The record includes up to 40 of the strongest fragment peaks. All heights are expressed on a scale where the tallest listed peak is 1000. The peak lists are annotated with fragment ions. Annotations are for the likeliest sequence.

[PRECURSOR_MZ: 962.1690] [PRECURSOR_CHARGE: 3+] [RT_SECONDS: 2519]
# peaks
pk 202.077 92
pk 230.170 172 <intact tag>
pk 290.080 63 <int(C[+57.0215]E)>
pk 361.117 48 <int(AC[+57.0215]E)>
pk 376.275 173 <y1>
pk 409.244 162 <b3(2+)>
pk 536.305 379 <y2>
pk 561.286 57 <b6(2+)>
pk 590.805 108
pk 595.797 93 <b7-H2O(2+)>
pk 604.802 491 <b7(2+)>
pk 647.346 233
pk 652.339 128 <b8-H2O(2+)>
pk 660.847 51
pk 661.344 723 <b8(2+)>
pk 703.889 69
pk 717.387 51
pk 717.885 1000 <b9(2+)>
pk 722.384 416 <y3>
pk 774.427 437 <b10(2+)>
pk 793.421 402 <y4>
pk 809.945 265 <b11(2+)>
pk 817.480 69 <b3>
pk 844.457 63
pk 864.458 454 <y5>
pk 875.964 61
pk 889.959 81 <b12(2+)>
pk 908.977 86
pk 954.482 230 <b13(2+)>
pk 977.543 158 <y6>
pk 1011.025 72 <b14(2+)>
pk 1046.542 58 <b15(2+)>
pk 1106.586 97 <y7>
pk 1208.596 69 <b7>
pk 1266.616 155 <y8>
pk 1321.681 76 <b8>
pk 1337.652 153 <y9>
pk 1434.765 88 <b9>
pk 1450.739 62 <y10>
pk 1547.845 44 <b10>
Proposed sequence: [+229.1629]-DK[+229.1629]DSC[+57.0215]GSILLAC[+57.0215]EIAAWC[+57.0215]K[+229.1629] [0.99]
Error: -1.7 ppm | Bonds covered: 14 of 18 | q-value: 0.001 | Neutral mass: 2883.485 Da

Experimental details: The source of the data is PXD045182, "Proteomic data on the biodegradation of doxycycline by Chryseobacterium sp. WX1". The sample was obtained from Chryseobacterium sp. P567. Protein cleavage by trypsin. These are HCD spectra acquired on Orbitrap Exploris 480.